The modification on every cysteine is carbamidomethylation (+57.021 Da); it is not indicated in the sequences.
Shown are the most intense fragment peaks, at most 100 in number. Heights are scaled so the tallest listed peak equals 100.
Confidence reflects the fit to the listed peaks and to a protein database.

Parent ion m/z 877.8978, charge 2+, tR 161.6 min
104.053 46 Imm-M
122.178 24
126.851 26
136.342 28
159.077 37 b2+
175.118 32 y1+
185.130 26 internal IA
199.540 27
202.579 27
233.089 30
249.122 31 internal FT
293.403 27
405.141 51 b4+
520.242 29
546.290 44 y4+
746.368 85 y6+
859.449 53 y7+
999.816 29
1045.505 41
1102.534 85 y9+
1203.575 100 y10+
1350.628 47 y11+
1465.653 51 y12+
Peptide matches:
1. TGMDFTDQIAELEER (good, 95%)
Elemental formula: C73H115N19O29S | Calculated monoisotopic mass: 1753.7829 Da | Mass error: -1.0 ppm | Matched intensity: 71% | Bonds covered: 9 of 14 | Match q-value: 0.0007 | Precursor neutral mass: 1753.781 Da | Order not shown by the fragments: T1-G2, D7-Q8, A10-E11, L12-E14

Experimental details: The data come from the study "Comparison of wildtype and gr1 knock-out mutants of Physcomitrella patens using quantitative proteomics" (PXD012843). Sample origin: Physcomitrium patens. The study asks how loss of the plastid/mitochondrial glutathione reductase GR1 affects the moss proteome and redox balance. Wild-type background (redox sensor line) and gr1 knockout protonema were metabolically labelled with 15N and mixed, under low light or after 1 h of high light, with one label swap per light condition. Sample details: material: protonema; treatment: high light; time: 1 h; mixed genotypes: wild type background (plastid roGFP2 sensor line) and gr1 knockout. Enzyme used for proteolysis: trypsin. For these measurements the instrument was Q Exactive and fragmentation was done by HCD.